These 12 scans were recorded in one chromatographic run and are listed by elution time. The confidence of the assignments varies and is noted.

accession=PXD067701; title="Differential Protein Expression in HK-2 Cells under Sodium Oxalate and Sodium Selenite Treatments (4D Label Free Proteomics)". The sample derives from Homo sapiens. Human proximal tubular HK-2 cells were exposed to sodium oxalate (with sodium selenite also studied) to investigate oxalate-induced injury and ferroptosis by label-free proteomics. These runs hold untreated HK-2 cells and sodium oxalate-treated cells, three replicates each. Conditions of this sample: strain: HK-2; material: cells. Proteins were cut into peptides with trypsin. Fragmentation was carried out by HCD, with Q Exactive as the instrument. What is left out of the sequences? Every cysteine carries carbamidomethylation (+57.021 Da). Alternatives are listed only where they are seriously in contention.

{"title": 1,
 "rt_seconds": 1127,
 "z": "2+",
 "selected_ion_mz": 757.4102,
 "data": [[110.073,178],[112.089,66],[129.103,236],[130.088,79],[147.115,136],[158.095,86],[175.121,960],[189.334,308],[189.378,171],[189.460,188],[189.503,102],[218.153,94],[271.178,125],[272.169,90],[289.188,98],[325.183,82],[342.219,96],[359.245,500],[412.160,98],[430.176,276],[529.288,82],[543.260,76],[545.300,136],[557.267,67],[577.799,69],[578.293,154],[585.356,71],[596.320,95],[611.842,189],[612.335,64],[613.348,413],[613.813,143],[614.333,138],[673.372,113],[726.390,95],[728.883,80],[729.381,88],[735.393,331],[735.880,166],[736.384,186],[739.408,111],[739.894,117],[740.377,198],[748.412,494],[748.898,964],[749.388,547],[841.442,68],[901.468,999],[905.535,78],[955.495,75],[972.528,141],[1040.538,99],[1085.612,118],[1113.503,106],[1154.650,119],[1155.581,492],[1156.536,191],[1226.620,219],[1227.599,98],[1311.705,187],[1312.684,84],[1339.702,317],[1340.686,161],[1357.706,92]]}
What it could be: no peptide assigned

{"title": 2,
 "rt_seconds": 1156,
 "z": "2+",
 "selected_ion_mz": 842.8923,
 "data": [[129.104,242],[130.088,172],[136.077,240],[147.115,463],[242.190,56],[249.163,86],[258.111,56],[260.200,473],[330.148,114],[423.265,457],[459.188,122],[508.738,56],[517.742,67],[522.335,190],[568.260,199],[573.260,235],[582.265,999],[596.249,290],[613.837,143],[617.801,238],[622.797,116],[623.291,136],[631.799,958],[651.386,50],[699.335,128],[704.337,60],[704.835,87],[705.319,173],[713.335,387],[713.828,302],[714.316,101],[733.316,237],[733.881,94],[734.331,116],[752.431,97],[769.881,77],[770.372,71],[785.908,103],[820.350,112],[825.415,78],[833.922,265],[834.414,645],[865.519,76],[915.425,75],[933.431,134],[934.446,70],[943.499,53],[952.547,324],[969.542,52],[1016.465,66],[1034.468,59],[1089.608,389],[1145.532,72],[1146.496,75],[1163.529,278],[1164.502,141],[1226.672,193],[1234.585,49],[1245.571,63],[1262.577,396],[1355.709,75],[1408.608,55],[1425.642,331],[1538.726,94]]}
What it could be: unknown

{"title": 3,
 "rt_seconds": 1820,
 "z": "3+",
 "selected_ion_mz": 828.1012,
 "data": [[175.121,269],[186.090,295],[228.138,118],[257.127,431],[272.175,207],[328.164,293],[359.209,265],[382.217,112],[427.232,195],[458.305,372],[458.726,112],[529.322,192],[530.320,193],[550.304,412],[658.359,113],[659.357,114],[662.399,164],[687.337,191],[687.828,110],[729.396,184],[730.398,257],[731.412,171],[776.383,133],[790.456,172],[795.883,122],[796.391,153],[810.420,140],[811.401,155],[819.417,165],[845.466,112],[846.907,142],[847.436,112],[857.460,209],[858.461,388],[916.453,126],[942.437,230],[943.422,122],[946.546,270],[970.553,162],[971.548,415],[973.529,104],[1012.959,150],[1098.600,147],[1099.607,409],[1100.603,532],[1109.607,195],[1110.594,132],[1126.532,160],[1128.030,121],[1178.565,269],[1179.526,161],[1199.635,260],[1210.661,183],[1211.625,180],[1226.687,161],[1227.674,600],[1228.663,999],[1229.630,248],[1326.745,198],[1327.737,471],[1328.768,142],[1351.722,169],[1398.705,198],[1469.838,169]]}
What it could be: none found

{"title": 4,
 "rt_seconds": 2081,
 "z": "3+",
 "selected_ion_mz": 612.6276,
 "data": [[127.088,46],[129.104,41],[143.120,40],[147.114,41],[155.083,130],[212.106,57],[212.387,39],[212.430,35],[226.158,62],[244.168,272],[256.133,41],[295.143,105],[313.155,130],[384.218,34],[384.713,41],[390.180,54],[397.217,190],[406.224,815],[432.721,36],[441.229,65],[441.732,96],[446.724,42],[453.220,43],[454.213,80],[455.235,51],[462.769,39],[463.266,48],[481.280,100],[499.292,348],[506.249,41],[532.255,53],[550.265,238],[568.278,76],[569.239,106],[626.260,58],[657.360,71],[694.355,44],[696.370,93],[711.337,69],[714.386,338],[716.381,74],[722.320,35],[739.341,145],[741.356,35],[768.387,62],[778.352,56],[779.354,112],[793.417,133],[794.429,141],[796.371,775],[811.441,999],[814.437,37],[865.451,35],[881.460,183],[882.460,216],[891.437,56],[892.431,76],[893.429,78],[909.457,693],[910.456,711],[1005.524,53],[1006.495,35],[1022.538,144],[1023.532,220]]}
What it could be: unidentified

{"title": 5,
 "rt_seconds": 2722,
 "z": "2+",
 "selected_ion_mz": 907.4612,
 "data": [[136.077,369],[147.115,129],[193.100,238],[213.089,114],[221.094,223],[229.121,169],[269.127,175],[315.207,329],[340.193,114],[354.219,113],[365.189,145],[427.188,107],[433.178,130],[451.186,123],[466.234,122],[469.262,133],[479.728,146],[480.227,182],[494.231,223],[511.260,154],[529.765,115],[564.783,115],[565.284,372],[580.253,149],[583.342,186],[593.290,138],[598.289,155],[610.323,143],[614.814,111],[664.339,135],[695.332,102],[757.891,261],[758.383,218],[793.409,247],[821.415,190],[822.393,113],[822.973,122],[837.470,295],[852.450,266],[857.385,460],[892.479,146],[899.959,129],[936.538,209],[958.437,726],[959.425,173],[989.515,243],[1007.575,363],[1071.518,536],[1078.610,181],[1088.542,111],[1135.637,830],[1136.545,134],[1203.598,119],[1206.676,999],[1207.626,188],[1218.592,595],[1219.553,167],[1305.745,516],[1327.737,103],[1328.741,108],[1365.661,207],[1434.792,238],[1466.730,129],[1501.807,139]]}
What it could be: no peptide assigned

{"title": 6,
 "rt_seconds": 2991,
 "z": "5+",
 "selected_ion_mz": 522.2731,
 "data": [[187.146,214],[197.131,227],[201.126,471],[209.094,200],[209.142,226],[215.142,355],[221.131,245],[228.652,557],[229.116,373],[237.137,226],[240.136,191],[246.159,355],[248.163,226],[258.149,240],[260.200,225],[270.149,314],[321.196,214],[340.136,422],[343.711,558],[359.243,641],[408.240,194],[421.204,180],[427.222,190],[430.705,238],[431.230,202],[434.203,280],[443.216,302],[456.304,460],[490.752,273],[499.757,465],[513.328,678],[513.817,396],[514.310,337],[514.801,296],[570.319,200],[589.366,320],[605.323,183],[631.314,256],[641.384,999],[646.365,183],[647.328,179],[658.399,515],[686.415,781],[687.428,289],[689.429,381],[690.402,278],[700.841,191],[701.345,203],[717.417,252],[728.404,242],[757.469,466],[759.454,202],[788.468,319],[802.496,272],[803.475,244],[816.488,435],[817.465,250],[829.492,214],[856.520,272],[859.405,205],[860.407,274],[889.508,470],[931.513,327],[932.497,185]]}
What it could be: no peptide assigned

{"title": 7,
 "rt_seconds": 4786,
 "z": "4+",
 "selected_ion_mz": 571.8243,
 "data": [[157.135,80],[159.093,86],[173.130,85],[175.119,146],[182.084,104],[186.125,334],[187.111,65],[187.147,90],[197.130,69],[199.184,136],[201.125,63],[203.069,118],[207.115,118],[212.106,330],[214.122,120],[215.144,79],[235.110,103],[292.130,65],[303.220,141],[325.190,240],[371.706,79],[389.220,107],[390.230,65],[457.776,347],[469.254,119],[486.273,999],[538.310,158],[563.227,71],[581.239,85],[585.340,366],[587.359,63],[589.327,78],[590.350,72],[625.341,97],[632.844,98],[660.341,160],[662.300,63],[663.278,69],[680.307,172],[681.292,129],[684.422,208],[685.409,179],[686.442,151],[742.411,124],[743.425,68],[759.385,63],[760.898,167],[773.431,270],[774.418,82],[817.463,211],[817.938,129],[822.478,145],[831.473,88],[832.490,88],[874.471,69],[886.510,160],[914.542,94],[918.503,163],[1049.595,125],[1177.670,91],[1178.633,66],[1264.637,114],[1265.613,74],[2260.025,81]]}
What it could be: none found

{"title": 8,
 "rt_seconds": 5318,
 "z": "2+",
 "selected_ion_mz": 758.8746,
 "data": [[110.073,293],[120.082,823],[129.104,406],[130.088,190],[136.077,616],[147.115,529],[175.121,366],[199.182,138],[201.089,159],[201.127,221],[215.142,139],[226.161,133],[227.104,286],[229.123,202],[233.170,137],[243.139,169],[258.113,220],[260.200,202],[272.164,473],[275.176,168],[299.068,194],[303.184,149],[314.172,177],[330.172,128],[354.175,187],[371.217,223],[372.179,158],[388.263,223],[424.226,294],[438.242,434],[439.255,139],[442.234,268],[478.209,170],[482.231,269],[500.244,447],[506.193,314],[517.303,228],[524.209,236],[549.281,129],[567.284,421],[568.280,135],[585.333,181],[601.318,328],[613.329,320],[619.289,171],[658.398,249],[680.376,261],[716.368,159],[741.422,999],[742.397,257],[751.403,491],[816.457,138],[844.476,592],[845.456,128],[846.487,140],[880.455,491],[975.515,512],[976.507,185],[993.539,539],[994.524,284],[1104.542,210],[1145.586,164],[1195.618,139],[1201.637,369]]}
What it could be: not identified

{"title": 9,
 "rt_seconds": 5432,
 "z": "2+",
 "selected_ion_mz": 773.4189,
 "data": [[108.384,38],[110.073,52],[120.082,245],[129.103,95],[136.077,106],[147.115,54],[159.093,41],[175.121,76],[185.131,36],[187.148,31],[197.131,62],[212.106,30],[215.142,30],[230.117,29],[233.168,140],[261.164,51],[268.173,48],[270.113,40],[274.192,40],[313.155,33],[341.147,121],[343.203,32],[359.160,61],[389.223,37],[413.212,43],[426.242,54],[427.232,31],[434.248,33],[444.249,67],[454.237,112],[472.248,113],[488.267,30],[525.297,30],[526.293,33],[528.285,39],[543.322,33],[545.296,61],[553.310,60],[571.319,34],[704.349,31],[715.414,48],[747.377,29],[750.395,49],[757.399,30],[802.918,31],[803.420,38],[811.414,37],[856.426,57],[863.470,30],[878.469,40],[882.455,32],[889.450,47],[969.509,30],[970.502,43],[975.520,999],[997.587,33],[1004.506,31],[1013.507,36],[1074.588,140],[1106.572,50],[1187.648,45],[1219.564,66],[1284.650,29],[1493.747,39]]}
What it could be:
  EGTALVPYGLPCIR (90%)
Theoretical neutral mass: 1544.8021 Da | Error: +13.7 ppm | Explained intensity: 53% | Taxon: Homo sapiens | Residues the ladder does not order: E1-A4, G9-L10, P11-I13
Annotated peaks:
136.08	imm(Y)
175.12	y(1)
185.13	int. AL
197.13	int. VP
212.11	int. GTA-H2O
230.12	int. GTA
270.11	b(3)-H2O
341.15	b(4)-H2O
343.20	int. GTAL
359.16	b(4)
454.24	b(5)-H2O
472.25	b(5)
488.27	y(8)++
528.29	int. PYGLP
545.30	y(4)
553.31	b(6)-H2O
571.32	b(6)
715.41	y(6)
878.47	y(7)
975.52	y(8)
1074.59	y(9)
1187.65	y(10)
Probably co-isolated: LTAASVGVQGSGWGWLGFNKER [z=3] - b(2) 215.14, b(5) 444.25, b(6) 543.32, y(6) 750.40, y(13) 1493.75

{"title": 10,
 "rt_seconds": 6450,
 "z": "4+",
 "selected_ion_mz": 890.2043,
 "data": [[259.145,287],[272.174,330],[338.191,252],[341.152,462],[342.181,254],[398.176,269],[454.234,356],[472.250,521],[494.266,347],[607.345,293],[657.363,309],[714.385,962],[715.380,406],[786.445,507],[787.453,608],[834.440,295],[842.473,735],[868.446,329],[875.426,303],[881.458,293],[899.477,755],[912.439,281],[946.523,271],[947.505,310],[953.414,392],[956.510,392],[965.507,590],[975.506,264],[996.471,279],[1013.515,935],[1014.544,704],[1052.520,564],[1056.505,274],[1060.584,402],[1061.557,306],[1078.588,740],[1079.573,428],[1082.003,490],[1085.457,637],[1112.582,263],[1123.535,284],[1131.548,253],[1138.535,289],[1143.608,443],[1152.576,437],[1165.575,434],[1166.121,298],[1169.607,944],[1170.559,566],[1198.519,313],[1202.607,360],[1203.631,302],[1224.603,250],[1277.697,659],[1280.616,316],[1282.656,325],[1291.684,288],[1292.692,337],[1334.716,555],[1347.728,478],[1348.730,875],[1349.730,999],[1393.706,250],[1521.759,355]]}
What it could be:
  EDKVPGPLEIPSGMEDAGPGADIIGVNGQGPNLEGK (90%)
Theoretical neutral mass: 3556.7355 Da | Error: +14.8 ppm | Explained intensity: 35% | Taxon: Homo sapiens | Residues the ladder does not order: E1-V4, P5-E9, P11-G18, P19-D22, G28-Q29, P31-K36
Annotated peaks:
454.23	b(4)-H2O
472.25	b(4)
494.27	int. PGPLE
657.36	y(6)
714.39	y(7)
868.45	y(18)++
881.46	y(9)-H2O
899.48	y(9)
947.51	b(9)-H2O
965.51	b(9)
996.47	y(10)-NH3
1013.52	y(10)
1060.58	b(10)-H2O
1061.56	b(10)-NH3
1078.59	b(10)
1082.00	b(22)++
1112.58	y(11)
1138.54	b(23)++
1152.58	y(12)-NH3
1169.61	y(12)

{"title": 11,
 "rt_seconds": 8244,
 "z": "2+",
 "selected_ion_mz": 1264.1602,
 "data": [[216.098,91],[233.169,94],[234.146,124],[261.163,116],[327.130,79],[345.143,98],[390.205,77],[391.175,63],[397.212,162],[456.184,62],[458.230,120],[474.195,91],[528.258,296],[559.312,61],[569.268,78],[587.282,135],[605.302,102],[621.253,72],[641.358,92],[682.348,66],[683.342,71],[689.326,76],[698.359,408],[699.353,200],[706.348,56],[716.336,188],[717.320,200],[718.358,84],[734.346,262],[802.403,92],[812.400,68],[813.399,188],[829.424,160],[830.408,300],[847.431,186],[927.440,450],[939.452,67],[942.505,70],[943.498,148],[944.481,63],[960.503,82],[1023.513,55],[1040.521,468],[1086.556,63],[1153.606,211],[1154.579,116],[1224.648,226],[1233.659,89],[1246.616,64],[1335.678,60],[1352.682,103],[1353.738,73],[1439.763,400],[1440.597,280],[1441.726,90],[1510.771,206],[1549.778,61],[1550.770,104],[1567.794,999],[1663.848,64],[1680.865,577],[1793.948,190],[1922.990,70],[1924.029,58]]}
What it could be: unassigned

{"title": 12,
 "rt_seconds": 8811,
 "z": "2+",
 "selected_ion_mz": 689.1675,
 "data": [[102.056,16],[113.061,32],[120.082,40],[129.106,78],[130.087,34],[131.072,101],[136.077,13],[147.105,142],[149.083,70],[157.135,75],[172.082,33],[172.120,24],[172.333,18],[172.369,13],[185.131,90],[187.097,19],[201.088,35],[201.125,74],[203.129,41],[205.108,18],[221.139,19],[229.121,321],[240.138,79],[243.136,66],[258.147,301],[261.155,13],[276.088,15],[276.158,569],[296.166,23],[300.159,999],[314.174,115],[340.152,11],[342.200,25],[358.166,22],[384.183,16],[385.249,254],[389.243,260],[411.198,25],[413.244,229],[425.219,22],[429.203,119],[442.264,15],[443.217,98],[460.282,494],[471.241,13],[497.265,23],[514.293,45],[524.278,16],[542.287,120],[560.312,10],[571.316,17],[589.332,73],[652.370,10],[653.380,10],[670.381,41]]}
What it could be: no reliable match